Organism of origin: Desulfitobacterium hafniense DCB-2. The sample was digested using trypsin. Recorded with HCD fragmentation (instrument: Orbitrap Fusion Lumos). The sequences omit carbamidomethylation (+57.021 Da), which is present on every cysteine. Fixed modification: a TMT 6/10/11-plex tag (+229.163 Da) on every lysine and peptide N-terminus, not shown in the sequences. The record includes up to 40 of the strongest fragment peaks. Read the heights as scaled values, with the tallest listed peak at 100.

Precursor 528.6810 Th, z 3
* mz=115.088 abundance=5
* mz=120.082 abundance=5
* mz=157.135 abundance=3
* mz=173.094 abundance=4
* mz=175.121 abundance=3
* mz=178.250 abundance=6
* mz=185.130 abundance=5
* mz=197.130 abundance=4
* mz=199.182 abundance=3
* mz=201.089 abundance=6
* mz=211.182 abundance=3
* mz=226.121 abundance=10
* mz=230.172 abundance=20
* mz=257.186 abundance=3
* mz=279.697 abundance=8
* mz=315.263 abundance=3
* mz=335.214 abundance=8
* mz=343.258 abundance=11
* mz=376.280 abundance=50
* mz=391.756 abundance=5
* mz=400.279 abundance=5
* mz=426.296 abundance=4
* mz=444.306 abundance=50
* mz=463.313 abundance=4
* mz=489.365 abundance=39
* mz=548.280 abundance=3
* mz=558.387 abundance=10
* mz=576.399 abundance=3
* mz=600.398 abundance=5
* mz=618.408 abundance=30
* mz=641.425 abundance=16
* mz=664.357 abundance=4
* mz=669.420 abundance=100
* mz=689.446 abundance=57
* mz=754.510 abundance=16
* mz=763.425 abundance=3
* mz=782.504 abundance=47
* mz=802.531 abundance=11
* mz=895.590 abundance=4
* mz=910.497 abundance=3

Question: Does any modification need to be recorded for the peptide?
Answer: No, none to report.

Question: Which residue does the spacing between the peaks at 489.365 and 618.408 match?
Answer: The spacing comes out at 129.043. That corresponds to glutamate (E), residue mass 129.043.

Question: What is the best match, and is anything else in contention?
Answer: LTPQIIAELK, probability 99%

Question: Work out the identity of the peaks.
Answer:
376.280 → y1
489.365 → y2
618.408 → y3
689.446 → y4
802.531 → y5
343.258 → b1
444.306 → b2
669.420 → b4
782.504 → b5
895.590 → b6
600.398 → y3-H2O
426.296 → b2-H2O
315.263 → a1
641.425 → a4
754.510 → a5
157.135 → int(IA-CO)
173.094 → int(AE-CO)
185.130 → int(IA)
201.089 → int(AE)
226.121 → int(PQ)
230.172 → tag ion

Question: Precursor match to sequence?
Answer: Compared with the calculated m/z (528.6761), the error amounts to +9.3 ppm.

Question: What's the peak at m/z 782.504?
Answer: The peak at m/z 782.504 is assigned to b5, which represents the first 5 residues (LTPQI), charge 1+.

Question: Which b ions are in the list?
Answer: b1, b2, b4, b5 and b6.